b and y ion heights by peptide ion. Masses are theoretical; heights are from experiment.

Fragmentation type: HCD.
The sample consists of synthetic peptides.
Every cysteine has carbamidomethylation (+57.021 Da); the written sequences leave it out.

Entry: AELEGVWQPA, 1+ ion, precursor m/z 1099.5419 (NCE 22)
187.108|30 <y2>
443.214|10 <b4>
500.235|20 <b5>
501.246|90 <y4>
599.304|300 <b6>
657.336|20 <y6>
785.383|280 <b7>
786.378|20 <y7>
899.462|20 <y8>
913.441|999 <b8>
1010.494|30 <b9>

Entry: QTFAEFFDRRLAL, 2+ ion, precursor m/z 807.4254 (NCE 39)
132.102|180 <y1>
203.139|150 <y2>
230.114|839 <b2>
377.182|300 <b3>
448.219|100 <b4>
472.324|420 <y4>
519.298|370 <y8++>
619.338|170 <y10++>
628.425|999 <y5>
649.817|150 <b10++>
692.872|220 <y11++>
706.359|130 <b11++>
741.878|460 <b12++>
743.396|180 <y12++>

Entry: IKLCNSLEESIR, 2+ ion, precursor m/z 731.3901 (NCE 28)
175.119|62 <y1>
242.186|375 <b2>
355.270|187 <b3>
375.235|125 <y3>
504.278|125 <y4>
633.320|125 <y5>
674.848|687 <y11++>
746.404|125 <y6>
833.436|187 <y7>
947.479|312 <y8>
1107.510|624 <y9>
1220.594|999 <y10>

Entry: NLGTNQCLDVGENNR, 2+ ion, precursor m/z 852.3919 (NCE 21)
175.119|60 <y1>
228.134|220 <b2>
285.156|60 <b3>
289.162|80 <y2>
386.203|160 <b4>
403.205|180 <y3>
500.246|80 <b5>
532.247|100 <y4>
589.269|999 <y5>
602.772|30 <y10++>
628.305|140 <b6>
659.794|70 <y11++>
688.337|370 <y6>
710.318|120 <y12++>
738.828|799 <y13++>
788.336|50 <b7>
795.370|290 <y14++>
803.364|529 <y7>
901.420|90 <b8>
916.448|230 <y8>
1016.447|180 <b9>
1076.479|400 <y9>
1115.515|190 <b10>
1172.536|20 <b11>
1204.537|160 <y10>
1301.579|70 <b12>
1318.580|250 <y11>
1415.622|30 <b13>
1419.628|70 <y12>
1476.650|220 <y13>
1529.665|20 <b14>

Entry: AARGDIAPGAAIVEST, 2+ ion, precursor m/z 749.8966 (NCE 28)
120.066|70 <y1>
207.098|200 <y2>
299.183|10 <b3>
336.140|100 <y3>
405.217|50 <b9++>
435.209|70 <y4>
440.735|420 <b10++>
471.231|70 <b5>
476.254|999 <b11++>
532.796|519 <b12++>
548.293|20 <y5>
582.330|200 <b13++>
584.315|100 <b6>
646.852|80 <b14++>
655.352|519 <b7>
690.367|30 <y7>
809.426|20 <b9>
844.441|140 <y9>
880.464|100 <b10>
915.478|20 <y10>
951.501|420 <b11>
1064.585|320 <b12>
1163.653|160 <b13>
1292.696|90 <b14>

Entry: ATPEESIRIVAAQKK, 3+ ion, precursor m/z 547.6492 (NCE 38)
147.113|769 <y1>
173.092|529 <b2>
275.208|490 <y2>
403.266|80 <y3>
457.301|30 <y8++>
474.303|90 <y4>
513.843|40 <y9++>
545.341|170 <y5>
557.359|250 <y10++>
621.880|719 <y11++>
644.409|40 <y6>
686.401|999 <y12++>
734.928|869 <y13++>
757.493|40 <y7>
785.452|20 <y14++>
913.594|20 <y8>
1113.710|30 <y10>
1167.637|90 <b11>
1242.753|40 <y11>

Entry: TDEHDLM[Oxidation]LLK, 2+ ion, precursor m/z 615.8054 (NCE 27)
147.113|653 <y1>
217.082|269 <b2>
260.197|154 <y2>
346.124|192 <b3>
443.247|653 <y7++>
483.183|154 <b4>
486.211|154 <b8++>
507.768|999 <y8++>
565.282|384 <y9++>
748.427|346 <y6>
858.330|230 <b7>
885.486|346 <y7>
971.414|653 <b8>
1084.498|269 <b9>

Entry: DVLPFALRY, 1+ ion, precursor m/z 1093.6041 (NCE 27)
215.103|20 <b2>
328.187|30 <b3>
451.266|20 <y3>
643.345|100 <b6>
756.429|80 <b7>
766.425|80 <y6>
879.509|40 <y7>
912.530|250 <b8>
978.577|999 <y8>